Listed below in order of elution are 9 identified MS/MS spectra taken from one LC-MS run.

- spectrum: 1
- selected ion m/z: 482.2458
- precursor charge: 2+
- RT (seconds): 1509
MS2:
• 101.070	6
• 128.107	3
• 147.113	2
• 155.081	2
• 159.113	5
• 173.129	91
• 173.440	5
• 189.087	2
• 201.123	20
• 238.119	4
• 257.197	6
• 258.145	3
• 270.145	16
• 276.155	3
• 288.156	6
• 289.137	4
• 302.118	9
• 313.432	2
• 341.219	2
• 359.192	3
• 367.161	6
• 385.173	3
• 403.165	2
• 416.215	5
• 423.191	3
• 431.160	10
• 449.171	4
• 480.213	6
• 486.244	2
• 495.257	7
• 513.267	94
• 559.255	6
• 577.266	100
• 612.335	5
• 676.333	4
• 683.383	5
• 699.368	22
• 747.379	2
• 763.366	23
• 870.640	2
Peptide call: TVSVPGM(+15.99)EK
Posterior probability: 0.99
PTMs: oxidation on M7 | Elemental formula: C40H70N10O15S | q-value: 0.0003 | Precursor neutral mass: 962.477 Da
Fragment matches: 577.266 y5, 513.267 y5-CH4SO, 173.129 a2, 763.366 y7, 699.368 y7-CH4SO, 201.123 b2, 270.145 b3-H2O, 431.160 internal-PGM(+15.99)E, 302.118 internal-PGM(+15.99), 559.255 y5-H2O, 288.156 b3, 480.213 y4, 416.215 y4-CH4SO, 612.335 y6-CH4SO, 289.137 y5++, 676.333 y6, 423.191 y3, 359.192 y3-CH4SO, 276.155 y2, 258.145 y2-H2O, 155.081 internal-PG, 147.113 y1

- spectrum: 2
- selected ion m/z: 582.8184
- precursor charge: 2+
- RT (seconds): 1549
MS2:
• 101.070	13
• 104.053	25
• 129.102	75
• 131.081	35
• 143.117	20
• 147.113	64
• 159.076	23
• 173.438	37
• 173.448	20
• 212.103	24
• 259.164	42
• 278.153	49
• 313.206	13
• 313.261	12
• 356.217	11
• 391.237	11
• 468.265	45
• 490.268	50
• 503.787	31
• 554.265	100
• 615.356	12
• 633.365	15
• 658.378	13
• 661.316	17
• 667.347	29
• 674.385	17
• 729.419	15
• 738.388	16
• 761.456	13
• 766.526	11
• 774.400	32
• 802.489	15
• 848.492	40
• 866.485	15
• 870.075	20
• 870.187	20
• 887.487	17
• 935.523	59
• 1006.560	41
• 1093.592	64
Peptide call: ASASSKELLMK
Posterior probability: 0.99
PTMs: none | Elemental formula: C49H89N13O17S | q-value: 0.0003 | Precursor neutral mass: 1163.622 Da
Fragment matches: 129.102 y1-H2O, 1093.592 y10, 147.113 y1, 935.523 y8, 278.153 y2, 468.265 y8++, 1006.560 y9, 848.492 y7, 131.081 a2, 774.400 b8, 503.787 y9++, 104.053 imm(M), 212.103 b3-H2O, 159.076 b2, 887.487 b9, 661.316 b7, 633.365 y5, 761.456 y6, 615.356 y5-H2O, 391.237 y3, 356.217 internal-ELL
Further peaks fit a co-eluting peptide: AVQKAIPM(+15.99)YK, 2+, precursor 582.83. Ions: 554.265 y4, 667.347 y5, 738.388 y6, 866.485 y7

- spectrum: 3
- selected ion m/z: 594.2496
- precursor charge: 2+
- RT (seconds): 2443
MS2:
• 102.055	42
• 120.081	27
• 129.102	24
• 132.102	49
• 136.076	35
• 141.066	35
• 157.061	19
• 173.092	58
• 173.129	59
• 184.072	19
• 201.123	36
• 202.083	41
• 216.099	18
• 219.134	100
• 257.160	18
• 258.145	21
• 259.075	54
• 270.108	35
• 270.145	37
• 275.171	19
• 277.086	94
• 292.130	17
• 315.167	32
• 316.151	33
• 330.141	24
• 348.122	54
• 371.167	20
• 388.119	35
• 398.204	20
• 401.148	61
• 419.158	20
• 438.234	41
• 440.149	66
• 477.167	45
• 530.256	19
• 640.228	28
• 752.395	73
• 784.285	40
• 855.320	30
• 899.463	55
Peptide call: AEM(+15.99)EYSGANSI
Posterior probability: 0.99
PTMs: oxidation on M3 | Elemental formula: C48H74N12O21S | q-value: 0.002 | Precursor neutral mass: 1186.485 Da
Fragment matches: 219.134 y2, 440.149 internal-M(+15.99)EY, 173.092 a2, 348.122 b3, 132.102 y1, 477.167 b4, 102.055 imm(E), 784.285 b7, 201.123 y2-H2O, 136.076 imm(Y), 316.151 y3-NH3, 315.167 y3-H2O, 855.320 b8, 640.228 b5, 330.141 internal-SGAN, 530.256 y6-H2O, 216.099 internal-SGA

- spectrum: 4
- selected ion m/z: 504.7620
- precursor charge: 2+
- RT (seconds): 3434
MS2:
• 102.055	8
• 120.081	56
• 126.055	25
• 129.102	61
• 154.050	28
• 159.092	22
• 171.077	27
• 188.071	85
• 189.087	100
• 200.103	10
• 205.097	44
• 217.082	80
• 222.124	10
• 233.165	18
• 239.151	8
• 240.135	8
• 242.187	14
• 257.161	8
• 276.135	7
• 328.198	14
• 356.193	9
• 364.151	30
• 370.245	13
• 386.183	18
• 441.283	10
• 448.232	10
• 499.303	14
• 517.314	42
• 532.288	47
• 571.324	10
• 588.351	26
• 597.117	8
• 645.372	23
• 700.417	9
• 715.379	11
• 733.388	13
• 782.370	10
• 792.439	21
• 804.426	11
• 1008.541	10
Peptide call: SEFLKQAW
Posterior probability: 0.99
PTMs: none | Elemental formula: C48H69N11O13 | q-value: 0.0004 | Precursor neutral mass: 1007.509 Da
Fragment matches: 189.087 a2, 217.082 b2, 120.081 imm(F), 532.288 y4, 205.097 y1, 517.314 internal-FLKQ, 364.151 b3, 645.372 y5, 159.092 imm(W), 792.439 y6, 386.183 y3-H2O, 328.198 internal-KQA, 242.187 internal-LK, 370.245 internal-LKQ, 733.388 b6, 715.379 b6-H2O, 804.426 b7, 200.103 internal-QA, 441.283 internal-LKQA, 102.055 imm(E), 257.161 internal-KQ, 276.135 y2

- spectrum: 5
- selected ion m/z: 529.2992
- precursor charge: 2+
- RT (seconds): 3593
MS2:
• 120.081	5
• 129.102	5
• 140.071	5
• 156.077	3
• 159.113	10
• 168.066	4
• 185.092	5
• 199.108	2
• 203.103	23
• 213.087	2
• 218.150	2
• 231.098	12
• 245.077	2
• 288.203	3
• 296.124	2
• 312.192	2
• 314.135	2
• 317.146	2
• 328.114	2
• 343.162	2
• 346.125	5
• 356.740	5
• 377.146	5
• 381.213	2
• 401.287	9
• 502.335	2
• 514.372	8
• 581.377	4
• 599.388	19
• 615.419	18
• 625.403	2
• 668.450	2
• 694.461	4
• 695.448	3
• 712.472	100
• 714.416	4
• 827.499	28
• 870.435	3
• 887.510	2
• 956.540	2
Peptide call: TEDPTILRI
Posterior probability: 0.99
PTMs: none | Elemental formula: C46H80N12O16 | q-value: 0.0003 | Precursor neutral mass: 1056.584 Da
Fragment matches: 712.472 y6, 827.499 y7, 203.103 a2, 615.419 y5, 231.098 b2, 401.287 y3, 514.372 y4, 346.125 b3, 356.740 y6++, 694.461 y6-H2O, 581.377 internal-PTILR, 288.203 y2, 695.448 y6-NH3, 213.087 b2-H2O, 199.108 internal-PT, 956.540 y8, 245.077 internal-ED, 328.114 b3-H2O, 314.135 internal-DPT, 312.192 internal-PTI, 296.124 internal-DPT-H2O

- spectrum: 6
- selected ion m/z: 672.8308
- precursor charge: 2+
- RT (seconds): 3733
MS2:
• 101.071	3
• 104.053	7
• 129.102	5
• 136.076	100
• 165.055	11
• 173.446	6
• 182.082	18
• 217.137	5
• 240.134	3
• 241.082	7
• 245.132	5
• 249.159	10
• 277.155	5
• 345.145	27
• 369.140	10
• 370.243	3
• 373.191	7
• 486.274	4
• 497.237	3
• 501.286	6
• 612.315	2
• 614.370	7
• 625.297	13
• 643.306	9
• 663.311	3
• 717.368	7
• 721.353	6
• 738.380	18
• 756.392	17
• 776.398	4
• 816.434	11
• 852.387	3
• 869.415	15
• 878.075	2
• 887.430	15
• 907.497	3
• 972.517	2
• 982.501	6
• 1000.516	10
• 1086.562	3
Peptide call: EEQKQLMLYY
Posterior probability: 0.99
PTMs: none | Elemental formula: C61H93N13O19S | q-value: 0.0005 | Precursor neutral mass: 1343.647 Da
Fragment matches: 136.076 imm(Y), 345.145 y2, 182.082 y1, 738.380 b6-H2O, 756.392 b6, 887.430 b7, 869.415 b7-H2O, 625.297 b5-H2O, 1000.516 b8, 249.159 internal-LY-CO, 369.140 b3-H2O, 643.306 b5, 241.082 b2-H2O, 104.053 imm(M), 373.191 internal-QLM, 982.501 b8-H2O, 501.286 internal-KQLM, 245.132 internal-LM, 277.155 internal-LY, 217.137 internal-LM-CO, 486.274 internal-QLML, 1086.562 y8, 497.237 b4-H2O, 370.243 internal-KQL, 101.071 imm(Q), 972.517 a8

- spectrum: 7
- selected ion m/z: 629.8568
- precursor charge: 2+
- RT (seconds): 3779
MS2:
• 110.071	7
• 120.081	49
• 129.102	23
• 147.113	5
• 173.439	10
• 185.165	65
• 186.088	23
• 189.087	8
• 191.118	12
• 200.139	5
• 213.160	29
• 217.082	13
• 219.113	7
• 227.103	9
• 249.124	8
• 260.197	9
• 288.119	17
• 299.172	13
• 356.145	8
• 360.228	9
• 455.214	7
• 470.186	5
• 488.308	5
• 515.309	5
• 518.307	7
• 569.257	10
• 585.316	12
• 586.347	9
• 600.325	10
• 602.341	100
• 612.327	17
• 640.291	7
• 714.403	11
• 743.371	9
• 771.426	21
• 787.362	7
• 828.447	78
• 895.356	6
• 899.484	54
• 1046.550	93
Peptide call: VIFAGGPEEVLK
Posterior probability: 0.99
PTMs: none | Elemental formula: C59H95N13O17 | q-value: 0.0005 | Precursor neutral mass: 1257.699 Da
Fragment matches: 1046.550 y10, 828.447 y8, 185.165 a2, 899.484 y9, 120.081 imm(F), 213.160 b2, 129.102 y1-H2O, 186.088 internal-AGG, 771.426 y7, 191.118 internal-FA-CO, 714.403 y6, 600.325 y5-NH3, 260.197 y2, 227.103 internal-PE, 360.228 b3, 356.145 internal-PEE, 455.214 internal-PEEV, 219.113 internal-FA, 147.113 y1, 488.308 y4

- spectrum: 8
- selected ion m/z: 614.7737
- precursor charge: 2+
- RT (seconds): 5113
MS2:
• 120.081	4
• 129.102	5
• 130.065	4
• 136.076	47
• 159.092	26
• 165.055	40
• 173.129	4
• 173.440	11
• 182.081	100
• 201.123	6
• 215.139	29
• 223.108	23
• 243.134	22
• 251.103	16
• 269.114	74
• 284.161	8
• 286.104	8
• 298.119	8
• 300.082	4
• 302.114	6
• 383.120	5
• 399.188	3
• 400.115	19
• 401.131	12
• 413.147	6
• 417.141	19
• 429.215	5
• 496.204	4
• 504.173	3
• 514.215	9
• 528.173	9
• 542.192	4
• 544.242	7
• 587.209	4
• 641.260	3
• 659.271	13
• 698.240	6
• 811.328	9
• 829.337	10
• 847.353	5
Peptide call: LEWDDSTLSY
Posterior probability: 0.99
PTMs: none | Elemental formula: C55H77N11O21 | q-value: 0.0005 | Precursor neutral mass: 1227.533 Da
Fragment matches: 182.081 y1, 269.114 y2, 136.076 imm(Y), 215.139 a2, 159.092 imm(W), 243.134 b2, 417.141 internal-WDD, 251.103 y2-H2O, 659.271 b5, 829.337 b7-H2O, 544.242 b4, 302.114 internal-WD, 201.123 internal-LS, 429.215 b3, 847.353 b7, 173.129 internal-LS-CO, 504.173 internal-WDDS, 641.260 b5-H2O

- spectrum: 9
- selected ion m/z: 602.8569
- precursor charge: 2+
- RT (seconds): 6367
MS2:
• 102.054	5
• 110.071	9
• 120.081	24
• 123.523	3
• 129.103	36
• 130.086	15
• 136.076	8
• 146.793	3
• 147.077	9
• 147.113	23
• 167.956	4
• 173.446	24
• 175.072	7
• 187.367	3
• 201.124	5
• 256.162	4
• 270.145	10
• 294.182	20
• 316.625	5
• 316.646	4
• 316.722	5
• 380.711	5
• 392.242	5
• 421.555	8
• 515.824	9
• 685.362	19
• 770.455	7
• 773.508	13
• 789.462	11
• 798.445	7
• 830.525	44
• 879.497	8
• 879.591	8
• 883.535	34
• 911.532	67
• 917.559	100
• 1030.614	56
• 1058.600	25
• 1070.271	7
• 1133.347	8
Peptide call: SSLSGPRLLFK
Posterior probability: 0.99
PTMs: none | Elemental formula: C55H93N15O15 | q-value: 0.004 | Precursor neutral mass: 1203.699 Da
Fragment matches: 917.559 y8, 911.532 b9, 830.525 y7, 129.103 y1-H2O, 883.535 a9, 1058.600 b10, 120.081 imm(F), 147.113 y1, 294.182 y2, 685.362 b7, 130.086 y1-NH3, 773.508 y6, 270.145 b3-H2O, 515.824 y9++, 147.077 a2, 770.455 a8, 798.445 b8, 175.072 b2, 201.124 internal-SL

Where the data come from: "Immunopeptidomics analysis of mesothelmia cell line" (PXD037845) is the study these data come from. The sample comes from Homo sapiens. Proteolytic digestion was not part of the sample preparation. The instrument used was Orbitrap Fusion.